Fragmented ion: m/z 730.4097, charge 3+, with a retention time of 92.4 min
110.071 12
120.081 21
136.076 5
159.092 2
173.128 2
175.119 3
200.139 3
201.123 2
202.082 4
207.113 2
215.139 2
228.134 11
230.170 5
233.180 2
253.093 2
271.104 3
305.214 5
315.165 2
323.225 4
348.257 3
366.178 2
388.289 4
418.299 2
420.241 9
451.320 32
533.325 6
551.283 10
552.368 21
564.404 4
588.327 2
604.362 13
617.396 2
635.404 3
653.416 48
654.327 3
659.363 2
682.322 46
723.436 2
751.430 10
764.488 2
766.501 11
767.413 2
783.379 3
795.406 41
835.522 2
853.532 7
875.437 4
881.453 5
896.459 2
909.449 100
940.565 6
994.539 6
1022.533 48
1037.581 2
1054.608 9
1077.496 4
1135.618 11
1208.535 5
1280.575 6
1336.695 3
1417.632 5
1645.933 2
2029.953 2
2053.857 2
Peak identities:
m/z 173.128: int(SI-CO)
m/z 200.139: int(LN-CO)
m/z 201.123: int(SI)
m/z 202.082: int(NS)
m/z 215.139: int(IT)
m/z 228.134: int(LN)
m/z 305.214: cleaved tag
m/z 315.165: int(INS)
m/z 420.241: b1
m/z 451.320: y1
m/z 551.283: b2
m/z 552.368: y2
m/z 635.404: y3-H2O
m/z 653.416: y3
m/z 654.327: a3
m/z 682.322: b3
m/z 766.501: y4
m/z 767.413: a4
m/z 795.406: b4
m/z 835.522: y5-H2O
m/z 853.532: y5
m/z 881.453: a5
m/z 909.449: b5
m/z 940.565: y6
m/z 994.539: a6
m/z 1022.533: b6
m/z 1037.581: y7-NH3
m/z 1054.608: y7
m/z 1135.618: b7
m/z 1336.695: b9
Assignment: [+304.2071]-DMMLNIINSSITTK[+304.2071]
Confidence in the match: 99%
Modifications: a TMTpro tag on the N-terminus and a TMTpro tag on K14; Elemental formula: C82[13C]14H167N19[15N]4O29S2; Matched intensity: 75%; Cleavages seen: 13 of 13; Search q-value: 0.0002; Source protein: T-complex protein 1 subunit gamma (Cct3, Q6P502); Location: 150-163; Measured neutral mass: 2188.207 Da

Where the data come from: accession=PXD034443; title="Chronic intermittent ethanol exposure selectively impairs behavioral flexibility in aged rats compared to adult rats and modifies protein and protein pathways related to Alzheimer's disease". Derived from Rattus norvegicus. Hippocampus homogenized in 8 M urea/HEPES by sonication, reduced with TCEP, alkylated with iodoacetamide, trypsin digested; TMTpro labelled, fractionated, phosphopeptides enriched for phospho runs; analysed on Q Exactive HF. Experimental condition: material: hippocampus; time: young adult (8 weeks old at start); tmt mix: ethanol gavage and water gavage rats; fraction: 22. Digestion protease: trypsin. The data come from Q Exactive HF.